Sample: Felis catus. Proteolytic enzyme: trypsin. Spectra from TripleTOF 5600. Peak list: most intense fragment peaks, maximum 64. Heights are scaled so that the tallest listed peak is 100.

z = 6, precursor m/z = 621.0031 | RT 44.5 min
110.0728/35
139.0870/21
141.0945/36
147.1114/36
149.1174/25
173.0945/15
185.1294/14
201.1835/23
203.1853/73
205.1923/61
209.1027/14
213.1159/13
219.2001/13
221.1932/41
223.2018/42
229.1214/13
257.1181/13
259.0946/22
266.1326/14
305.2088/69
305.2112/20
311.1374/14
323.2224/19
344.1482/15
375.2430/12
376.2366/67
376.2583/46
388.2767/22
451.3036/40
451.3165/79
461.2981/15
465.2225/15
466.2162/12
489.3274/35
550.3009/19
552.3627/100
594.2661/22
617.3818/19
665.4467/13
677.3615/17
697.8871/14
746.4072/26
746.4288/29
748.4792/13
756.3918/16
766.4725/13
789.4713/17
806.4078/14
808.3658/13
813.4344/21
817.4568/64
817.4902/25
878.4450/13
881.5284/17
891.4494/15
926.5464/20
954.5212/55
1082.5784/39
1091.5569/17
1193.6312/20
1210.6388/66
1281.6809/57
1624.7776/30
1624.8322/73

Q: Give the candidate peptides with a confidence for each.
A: [iTRAQ8plex]-ALQEAHQQALDDLQAEEDK[iTRAQ8plex]VNTLTK[iTRAQ8plex], probability 99%

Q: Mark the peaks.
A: 552.3627 y2; 451.3165 y1; 1624.8322 b12; 1210.6388 b8; 817.4568 b5; 1281.6809 b9; 954.5212 b6; 1082.5784 b7; 489.3274 b2; 110.0728 immonium H; 746.4288 b4; 746.4072 b11-H2O++; 1193.6312 b8-NH3; 305.2112 whole tag; 617.3818 b3; 789.4713 a5; 806.4078 internal-EEDK[iTRAQ8plex]; 697.8871 b10++; 748.4792 y4-H2O; 665.4467 y3; 375.2430 y4-NH3++